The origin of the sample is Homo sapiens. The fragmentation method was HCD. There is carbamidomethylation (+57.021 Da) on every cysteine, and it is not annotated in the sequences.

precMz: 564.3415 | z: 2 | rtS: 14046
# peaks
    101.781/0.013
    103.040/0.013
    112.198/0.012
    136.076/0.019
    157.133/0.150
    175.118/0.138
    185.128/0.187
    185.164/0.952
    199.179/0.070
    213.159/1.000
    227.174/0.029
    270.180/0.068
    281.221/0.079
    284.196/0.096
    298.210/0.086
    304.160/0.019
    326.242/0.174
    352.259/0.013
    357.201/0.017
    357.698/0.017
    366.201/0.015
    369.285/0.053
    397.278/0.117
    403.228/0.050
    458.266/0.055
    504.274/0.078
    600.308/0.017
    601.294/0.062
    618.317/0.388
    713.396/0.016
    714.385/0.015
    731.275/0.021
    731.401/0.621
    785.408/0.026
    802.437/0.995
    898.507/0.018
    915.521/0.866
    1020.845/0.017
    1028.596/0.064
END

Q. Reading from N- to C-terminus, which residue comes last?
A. Residue: arginine (R).

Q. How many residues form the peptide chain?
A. It contains 10 residues.

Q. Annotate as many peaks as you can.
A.
- int(IA-CO), 157.133
- y_1, 175.118
- int(IA), 185.128
- a_2, 185.164
- int(LI-CO), 199.179
- b_2, 213.159
- int(LI), 227.174
- int(LIA), 298.210
- y_2, 304.160
- b_3, 326.242
- y_6-H2O^2+, 357.201
- y_6^2+, 366.201
- a_4, 369.285
- b_4, 397.278
- y_3, 403.228
- y_8^2+, 458.266
- y_4, 504.274
- y_5-H2O, 600.308
- y_5-NH3, 601.294
- y_5, 618.317
- y_6-H2O, 713.396
- y_6, 731.401
- y_7-NH3, 785.408
- y_7, 802.437
- y_8, 915.521
- y_9, 1028.596

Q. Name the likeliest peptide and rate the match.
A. VLIALNTVER (99%)

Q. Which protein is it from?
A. Epidermal growth factor receptor (EGFR, P00533), residues 89 to 98.

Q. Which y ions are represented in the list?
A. y1, y2, y3, y4, y5, y6, y7, y8 and y9.

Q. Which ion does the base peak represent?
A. m/z 213.159 is due to b_2, that is, the first 2 residues (VL), charge 1+.